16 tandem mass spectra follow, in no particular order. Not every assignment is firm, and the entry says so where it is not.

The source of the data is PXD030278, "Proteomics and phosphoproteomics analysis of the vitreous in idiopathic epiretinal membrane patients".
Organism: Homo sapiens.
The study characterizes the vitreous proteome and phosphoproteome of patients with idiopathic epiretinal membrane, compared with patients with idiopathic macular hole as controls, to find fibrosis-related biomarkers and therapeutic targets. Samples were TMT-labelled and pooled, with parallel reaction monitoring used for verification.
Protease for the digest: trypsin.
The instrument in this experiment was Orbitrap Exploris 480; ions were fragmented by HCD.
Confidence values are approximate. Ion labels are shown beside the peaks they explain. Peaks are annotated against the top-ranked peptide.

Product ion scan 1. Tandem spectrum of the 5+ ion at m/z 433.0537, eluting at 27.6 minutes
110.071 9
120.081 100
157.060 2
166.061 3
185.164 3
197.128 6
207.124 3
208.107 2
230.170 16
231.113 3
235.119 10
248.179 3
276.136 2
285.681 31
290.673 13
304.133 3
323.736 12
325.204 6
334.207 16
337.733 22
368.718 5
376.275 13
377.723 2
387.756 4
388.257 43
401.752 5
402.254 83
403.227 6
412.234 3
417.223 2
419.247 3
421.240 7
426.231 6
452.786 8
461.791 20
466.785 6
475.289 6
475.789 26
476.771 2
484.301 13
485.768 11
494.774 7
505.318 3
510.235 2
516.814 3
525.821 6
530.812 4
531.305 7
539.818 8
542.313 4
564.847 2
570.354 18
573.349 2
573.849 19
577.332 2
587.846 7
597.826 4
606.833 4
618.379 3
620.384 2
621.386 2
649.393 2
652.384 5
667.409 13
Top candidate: no reliable match

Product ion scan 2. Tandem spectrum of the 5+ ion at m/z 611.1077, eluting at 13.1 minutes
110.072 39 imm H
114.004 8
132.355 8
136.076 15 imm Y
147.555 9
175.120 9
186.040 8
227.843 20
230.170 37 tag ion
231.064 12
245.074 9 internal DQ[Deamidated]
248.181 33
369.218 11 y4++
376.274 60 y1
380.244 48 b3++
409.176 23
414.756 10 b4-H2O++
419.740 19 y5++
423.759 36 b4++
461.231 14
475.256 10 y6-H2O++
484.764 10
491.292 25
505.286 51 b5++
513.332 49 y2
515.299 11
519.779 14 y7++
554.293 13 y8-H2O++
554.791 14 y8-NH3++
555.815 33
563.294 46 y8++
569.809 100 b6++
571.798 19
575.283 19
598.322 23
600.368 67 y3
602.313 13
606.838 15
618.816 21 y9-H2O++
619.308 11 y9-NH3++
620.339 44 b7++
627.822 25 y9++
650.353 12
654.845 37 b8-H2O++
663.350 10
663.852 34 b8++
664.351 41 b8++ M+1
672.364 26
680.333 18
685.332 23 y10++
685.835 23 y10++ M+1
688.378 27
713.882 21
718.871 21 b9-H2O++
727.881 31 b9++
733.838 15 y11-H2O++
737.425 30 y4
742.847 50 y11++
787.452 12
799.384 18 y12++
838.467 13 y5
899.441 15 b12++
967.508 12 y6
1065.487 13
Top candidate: [TMT6plex]-GK[TMT6plex]DSYETSQLDDQ[Deamidated]SAETHSHK[TMT6plex] - secure, 99%
Modified residues: a TMT 6/10/11-plex tag on the N-terminus, a TMT 6/10/11-plex tag on K2, deamidation on Q13 and a TMT 6/10/11-plex tag on K21
Explained intensity: 71%
Backbone bonds with an ion: 18 of 20
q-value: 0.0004

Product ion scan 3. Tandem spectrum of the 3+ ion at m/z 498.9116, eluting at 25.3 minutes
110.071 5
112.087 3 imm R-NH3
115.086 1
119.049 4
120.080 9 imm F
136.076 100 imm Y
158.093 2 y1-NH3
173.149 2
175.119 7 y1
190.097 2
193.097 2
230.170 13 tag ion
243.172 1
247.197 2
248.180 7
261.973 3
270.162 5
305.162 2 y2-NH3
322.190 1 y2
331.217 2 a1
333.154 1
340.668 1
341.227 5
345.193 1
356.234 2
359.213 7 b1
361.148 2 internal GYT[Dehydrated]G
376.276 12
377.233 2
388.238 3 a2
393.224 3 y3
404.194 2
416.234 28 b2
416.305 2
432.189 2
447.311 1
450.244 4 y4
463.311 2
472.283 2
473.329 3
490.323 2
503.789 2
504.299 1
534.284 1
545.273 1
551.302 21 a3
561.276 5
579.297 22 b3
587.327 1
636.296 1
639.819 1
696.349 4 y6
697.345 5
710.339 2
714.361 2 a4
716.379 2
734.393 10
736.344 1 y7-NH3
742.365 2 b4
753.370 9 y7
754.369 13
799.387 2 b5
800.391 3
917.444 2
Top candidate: [TMT6plex]-EGYYGYT[Dehydrated]GAFR - uncertain, 60%

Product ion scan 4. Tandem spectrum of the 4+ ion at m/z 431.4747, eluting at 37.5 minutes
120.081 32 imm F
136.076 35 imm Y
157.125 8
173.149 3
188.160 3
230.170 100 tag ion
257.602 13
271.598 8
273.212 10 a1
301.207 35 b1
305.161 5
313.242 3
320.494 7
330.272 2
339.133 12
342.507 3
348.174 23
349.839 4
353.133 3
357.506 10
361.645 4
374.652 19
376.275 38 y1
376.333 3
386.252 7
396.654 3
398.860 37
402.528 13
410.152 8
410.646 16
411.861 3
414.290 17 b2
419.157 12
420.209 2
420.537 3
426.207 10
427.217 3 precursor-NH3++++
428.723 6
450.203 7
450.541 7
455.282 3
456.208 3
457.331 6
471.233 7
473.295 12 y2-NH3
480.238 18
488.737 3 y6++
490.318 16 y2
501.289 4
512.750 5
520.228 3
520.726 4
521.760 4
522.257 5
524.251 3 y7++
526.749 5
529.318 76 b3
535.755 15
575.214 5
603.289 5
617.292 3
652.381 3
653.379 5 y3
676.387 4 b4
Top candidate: [TMT6plex]-ALDFAVGEYNK[TMT6plex] with a potassium ion in place of a proton (+37.956 Da) (unlocalised) - probable, 90%

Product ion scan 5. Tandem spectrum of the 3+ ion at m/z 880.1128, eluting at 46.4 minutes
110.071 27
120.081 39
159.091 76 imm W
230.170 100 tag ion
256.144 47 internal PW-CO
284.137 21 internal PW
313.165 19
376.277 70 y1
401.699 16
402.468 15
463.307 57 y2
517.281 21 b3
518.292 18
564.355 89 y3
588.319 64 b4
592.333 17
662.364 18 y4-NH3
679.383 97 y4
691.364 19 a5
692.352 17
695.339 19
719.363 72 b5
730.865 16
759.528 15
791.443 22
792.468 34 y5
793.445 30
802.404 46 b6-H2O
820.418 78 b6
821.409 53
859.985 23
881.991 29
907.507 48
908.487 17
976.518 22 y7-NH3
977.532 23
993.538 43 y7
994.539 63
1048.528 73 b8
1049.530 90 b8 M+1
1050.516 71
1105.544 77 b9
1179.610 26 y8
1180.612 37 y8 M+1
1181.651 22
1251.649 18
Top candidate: [TMT6plex]-GETAMTIN[Deamidated]GPWAWSNIDTSK[TMT6plex] - secure, 98%
Modified residues: a TMT 6/10/11-plex tag on the N-terminus, deamidation on N8 and a TMT 6/10/11-plex tag on K20
Explained intensity: 67%
Backbone bonds with an ion: 13 of 19

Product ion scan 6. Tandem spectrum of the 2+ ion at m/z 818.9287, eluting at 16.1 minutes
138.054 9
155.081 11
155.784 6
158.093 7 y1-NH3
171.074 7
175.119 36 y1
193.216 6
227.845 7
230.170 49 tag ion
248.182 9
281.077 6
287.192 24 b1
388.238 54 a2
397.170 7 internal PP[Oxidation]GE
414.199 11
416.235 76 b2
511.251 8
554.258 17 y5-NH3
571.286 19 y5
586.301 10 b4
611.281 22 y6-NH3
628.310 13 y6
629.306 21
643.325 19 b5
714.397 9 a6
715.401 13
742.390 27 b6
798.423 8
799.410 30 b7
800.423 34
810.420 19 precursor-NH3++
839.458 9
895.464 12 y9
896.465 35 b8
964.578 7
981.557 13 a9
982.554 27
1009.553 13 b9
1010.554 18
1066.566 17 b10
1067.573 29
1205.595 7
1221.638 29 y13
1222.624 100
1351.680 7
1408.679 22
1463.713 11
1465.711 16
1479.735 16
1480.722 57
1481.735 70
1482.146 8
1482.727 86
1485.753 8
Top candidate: [TMT6plex]-GEP[Oxidation]GGVGPIGPP[Oxidation]GER - favoured, 70%

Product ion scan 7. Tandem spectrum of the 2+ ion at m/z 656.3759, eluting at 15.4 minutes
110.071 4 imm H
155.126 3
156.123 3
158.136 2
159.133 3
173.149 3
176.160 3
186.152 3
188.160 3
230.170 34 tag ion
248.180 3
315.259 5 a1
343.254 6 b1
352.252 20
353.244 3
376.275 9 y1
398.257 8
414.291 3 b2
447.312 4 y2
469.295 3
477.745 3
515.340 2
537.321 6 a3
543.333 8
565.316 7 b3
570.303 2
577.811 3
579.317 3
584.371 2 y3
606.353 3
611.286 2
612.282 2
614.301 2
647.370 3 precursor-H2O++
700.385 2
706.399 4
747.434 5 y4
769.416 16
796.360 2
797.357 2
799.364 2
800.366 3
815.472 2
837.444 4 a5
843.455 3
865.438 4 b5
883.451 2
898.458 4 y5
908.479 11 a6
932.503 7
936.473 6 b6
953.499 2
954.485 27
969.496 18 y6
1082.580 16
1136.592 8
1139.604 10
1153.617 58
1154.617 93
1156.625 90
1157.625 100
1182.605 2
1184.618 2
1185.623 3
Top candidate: [TMT6plex]-LAEYHAK[TMT6plex], carrying a sodium ion in place of a proton (+21.982 Da) at an undetermined site - uncertain, 40%

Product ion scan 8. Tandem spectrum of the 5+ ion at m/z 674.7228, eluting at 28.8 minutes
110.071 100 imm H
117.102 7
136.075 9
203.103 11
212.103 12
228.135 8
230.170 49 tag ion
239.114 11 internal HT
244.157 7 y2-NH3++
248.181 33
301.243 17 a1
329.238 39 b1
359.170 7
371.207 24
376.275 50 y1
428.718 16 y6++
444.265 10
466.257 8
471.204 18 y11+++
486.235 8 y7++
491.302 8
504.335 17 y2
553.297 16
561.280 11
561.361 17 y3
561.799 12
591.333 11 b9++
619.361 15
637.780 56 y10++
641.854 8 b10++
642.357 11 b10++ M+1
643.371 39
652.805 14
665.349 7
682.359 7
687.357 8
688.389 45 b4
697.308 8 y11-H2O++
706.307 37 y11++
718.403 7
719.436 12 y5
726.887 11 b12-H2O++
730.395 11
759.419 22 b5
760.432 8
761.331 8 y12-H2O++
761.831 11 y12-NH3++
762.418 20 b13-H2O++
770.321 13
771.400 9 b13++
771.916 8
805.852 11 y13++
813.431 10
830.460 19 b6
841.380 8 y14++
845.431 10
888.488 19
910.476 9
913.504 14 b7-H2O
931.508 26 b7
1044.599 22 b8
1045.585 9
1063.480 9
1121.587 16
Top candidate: [TMT6plex]-VPFDAATLHTSTAM[Oxidation]AAQHGMDDDGTGQK[TMT6plex] with a sodium ion in place of a proton (+21.982 Da); the site is not settled - probable, 90%

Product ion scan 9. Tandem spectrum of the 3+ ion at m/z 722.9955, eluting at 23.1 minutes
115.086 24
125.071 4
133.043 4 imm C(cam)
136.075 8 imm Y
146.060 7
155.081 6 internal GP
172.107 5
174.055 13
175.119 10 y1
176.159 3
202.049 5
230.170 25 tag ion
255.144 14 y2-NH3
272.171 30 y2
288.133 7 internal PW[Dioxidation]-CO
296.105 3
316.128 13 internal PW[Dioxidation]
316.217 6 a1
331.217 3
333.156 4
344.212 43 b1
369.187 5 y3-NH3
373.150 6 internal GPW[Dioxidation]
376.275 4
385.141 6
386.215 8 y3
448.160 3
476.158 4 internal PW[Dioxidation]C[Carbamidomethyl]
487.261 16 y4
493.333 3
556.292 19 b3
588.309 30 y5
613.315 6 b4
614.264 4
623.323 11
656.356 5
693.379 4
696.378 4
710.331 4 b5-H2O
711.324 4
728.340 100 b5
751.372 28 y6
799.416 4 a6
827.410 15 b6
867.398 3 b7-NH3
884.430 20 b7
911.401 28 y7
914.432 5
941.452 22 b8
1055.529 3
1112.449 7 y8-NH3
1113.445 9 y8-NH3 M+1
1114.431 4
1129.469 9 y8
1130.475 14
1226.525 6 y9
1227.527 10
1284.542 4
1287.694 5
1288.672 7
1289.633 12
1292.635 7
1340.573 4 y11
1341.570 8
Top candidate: [TMT6plex]-NPDGDVGGPW[Dioxidation]C[Carbamidomethyl]YTTNPR - probable, 90%
Modified residues: a TMT 6/10/11-plex tag on the N-terminus, dioxidation on W10 and carbamidomethylation on C11
Explained intensity: 72%
Backbone bonds with an ion: 15 of 16
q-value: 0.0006

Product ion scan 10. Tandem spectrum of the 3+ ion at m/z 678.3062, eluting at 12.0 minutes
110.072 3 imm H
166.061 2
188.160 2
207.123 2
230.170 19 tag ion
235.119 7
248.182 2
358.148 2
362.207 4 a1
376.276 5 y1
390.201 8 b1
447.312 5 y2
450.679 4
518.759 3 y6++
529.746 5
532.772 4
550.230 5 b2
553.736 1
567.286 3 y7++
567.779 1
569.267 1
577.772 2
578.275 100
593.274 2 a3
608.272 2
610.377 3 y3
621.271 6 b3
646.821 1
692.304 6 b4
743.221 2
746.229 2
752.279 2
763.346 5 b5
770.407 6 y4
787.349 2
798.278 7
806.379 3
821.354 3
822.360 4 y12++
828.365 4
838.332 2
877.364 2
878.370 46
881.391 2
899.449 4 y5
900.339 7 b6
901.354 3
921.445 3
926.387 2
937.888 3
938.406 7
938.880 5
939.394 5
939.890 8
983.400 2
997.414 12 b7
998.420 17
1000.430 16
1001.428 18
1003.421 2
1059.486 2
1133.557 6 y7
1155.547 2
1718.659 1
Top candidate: [TMT6plex]-C[Carbamidomethyl]C[Carbamidomethyl]AAADPHEC[Carbamidomethyl]YAK[TMT6plex] with a sodium ion in place of a proton (+21.982 Da); the site is not settled - probable, 90%

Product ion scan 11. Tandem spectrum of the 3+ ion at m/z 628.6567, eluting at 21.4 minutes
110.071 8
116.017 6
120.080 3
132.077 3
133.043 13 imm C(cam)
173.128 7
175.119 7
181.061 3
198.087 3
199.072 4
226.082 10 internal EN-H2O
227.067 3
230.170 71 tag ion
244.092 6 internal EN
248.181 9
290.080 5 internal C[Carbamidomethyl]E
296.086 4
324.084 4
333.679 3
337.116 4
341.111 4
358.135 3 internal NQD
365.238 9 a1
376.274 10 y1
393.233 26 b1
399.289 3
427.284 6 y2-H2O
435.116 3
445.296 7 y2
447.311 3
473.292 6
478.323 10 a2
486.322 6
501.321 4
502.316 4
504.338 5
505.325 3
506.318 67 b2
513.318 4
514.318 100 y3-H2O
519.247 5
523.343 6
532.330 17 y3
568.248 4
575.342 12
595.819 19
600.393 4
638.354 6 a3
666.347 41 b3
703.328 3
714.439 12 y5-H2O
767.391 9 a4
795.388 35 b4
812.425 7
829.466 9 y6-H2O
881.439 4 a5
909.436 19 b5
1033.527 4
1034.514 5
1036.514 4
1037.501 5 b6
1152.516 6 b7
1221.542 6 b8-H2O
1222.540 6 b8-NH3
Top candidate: [TMT6plex]-YIC[Carbamidomethyl]ENQDSISS[Dehydrated]K[TMT6plex] - probable, 85%
Modified residues: a TMT 6/10/11-plex tag on the N-terminus, carbamidomethylation on C3, dehydration on S11 and a TMT 6/10/11-plex tag on K12
Explained intensity: 73%
Backbone bonds with an ion: 10 of 11
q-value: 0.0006

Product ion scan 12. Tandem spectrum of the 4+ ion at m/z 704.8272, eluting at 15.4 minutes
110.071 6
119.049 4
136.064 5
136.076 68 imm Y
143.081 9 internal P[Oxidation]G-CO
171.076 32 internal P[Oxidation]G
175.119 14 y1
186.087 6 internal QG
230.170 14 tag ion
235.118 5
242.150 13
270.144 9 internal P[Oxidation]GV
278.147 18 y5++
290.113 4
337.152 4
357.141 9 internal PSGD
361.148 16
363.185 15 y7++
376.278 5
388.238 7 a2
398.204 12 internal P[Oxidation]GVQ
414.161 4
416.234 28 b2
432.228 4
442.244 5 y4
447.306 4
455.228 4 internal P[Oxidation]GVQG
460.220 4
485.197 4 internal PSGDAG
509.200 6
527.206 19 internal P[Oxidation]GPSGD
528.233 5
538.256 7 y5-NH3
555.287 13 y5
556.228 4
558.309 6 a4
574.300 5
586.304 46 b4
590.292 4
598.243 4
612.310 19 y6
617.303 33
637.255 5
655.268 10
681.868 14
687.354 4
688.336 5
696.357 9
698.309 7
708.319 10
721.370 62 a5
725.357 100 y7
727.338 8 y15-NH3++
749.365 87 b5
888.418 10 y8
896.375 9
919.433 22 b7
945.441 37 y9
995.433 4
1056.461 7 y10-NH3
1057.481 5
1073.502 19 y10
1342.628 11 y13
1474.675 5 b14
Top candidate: [TMT6plex]-GEP[Oxidation]GYP[Oxidation]GPSGDAGAP[Oxidation]GVQGYP[Oxidation]GP[Oxidation]P[Oxidation]GPR - favoured, 65%

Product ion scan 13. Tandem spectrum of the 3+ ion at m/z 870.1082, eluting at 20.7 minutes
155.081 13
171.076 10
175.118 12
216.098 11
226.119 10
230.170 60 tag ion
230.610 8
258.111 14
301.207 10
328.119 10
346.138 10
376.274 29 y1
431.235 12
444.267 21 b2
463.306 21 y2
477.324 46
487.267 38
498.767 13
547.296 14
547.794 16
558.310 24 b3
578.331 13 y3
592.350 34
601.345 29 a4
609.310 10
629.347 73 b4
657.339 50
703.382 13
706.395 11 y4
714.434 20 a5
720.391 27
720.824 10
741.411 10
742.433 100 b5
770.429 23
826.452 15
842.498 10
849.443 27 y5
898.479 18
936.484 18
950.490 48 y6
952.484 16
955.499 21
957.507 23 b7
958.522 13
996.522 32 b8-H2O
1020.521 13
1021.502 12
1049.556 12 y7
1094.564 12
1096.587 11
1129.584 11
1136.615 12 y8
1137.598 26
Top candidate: [TMT6plex]-VDNALQSGNSQESVTE[Methyl]QDSK[TMT6plex] - uncertain, 55% or [TMT6plex]-VDNALQSGNSQESVTEQD[Methyl]SK[TMT6plex] - outside chance, 30%
The fragments leave the site open.

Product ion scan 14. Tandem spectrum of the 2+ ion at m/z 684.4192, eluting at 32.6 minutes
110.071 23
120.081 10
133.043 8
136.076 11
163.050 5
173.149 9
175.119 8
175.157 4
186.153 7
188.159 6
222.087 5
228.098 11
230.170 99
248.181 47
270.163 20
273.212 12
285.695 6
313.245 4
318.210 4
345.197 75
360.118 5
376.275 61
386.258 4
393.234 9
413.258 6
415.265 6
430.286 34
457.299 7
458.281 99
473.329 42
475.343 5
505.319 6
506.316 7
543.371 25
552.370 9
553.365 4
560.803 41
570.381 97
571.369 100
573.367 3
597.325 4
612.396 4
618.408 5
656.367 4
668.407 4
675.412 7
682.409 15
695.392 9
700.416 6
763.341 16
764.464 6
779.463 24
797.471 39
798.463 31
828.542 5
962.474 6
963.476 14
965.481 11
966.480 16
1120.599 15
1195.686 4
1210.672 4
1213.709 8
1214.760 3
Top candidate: unknown

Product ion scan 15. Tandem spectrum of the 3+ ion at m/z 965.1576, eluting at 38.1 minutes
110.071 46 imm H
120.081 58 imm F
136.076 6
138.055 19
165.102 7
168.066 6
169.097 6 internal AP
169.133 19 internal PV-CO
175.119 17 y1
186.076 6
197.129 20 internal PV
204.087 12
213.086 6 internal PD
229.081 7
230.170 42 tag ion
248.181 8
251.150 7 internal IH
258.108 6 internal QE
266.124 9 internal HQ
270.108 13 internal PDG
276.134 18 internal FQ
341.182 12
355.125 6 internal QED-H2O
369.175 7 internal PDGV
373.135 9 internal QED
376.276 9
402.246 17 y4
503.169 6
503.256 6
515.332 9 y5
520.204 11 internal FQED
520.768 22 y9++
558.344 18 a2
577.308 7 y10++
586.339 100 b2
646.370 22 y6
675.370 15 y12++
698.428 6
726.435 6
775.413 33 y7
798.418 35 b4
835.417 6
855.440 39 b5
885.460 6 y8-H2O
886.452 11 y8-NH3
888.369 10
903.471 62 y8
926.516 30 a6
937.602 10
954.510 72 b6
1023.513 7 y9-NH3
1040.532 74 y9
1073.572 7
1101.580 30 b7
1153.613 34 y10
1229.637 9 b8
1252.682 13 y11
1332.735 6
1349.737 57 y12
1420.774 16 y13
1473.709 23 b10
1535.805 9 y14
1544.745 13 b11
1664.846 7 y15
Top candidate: [TMT6plex]-QK[Succinyl]PDGVFQEDAPVIHQEMIGGLR - probable, 90%
Modified residues: a TMT 6/10/11-plex tag on the N-terminus and succinylation on K2
Explained intensity: 88%
Backbone bonds with an ion: 18 of 22
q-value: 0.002

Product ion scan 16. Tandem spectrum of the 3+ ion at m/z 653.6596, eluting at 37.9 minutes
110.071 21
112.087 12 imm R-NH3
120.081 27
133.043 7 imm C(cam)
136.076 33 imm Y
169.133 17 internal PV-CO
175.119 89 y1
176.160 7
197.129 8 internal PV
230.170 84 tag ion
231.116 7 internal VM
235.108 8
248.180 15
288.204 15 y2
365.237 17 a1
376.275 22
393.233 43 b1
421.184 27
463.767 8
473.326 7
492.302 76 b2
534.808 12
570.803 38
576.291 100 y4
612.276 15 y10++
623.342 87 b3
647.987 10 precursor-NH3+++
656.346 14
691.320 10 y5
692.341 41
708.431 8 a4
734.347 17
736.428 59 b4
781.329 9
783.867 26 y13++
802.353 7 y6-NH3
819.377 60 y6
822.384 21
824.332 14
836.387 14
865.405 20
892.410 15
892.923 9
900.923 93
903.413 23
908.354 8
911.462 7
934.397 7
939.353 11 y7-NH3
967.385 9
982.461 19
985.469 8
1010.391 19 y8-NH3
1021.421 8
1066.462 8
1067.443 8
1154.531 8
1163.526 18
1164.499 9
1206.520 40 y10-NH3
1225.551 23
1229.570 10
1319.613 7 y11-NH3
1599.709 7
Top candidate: [TMT6plex]-YVMLPVADQDQC[Carbamidomethyl]IR + a sodium ion in place of a proton (+21.982 Da) (site open) - probable, 90%